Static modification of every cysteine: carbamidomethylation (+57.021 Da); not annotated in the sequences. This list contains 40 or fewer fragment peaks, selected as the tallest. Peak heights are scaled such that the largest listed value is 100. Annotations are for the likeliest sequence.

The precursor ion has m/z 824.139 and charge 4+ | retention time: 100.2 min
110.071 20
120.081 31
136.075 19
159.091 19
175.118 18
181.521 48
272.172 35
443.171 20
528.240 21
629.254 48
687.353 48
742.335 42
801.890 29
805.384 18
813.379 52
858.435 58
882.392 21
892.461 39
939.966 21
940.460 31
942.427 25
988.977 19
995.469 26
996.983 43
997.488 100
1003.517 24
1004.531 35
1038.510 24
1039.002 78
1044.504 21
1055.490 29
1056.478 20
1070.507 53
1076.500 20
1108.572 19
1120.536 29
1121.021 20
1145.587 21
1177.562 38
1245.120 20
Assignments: 175.118 = y1 | 687.353 = y11^2 | 801.890 = y13^2 | 858.435 = y14^2 | 939.966 = y15^2 | 996.983 = y16^2 | 1070.507 = y17^2 | 443.171 = b4 | 629.254 = b5 | 742.335 = b6 | 813.379 = b7 | 1055.490 = b9 | 528.240 = b9^2 | 1038.510 = y17-64^2 | 110.071 = imm(H) | 136.075 = imm(Y) | 159.091 = imm(W) | 940.460 = y15^2 M+1 | 997.488 = y16^2 M+1
Interpretation: HSAM[Oxidation]WLAQNVM[Oxidation]NYLNDLRDVNEEEITR
Confidence: 0.90
Competing matches: -
Modifications: oxidation on M4 and oxidation on M11
Elemental formula: C139H217N41O48S2
Monoisotopic mass: 3292.5241 Da
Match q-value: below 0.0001
Source protein: protein-serine/threonine phosphatase (PP2CHN, S8F9U5)
Protein positions: 170-196
Taxon: Toxoplasma gondii
Observed mass: 3292.527 Da
Order taken from the database: H1-M4, Q8-N9, N15-D16, L17-T26

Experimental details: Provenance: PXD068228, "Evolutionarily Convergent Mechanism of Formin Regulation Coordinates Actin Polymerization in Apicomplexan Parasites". Species of origin: Toxoplasma gondii ME49. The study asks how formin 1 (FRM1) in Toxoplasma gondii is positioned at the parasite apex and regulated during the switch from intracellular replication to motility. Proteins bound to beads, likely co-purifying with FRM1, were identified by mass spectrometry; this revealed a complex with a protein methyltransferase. Sample details: strain: ME49; extract: in-gel tryptic digest. Peptides were generated by digestion with trypsin. Spectrometer: Orbitrap Eclipse.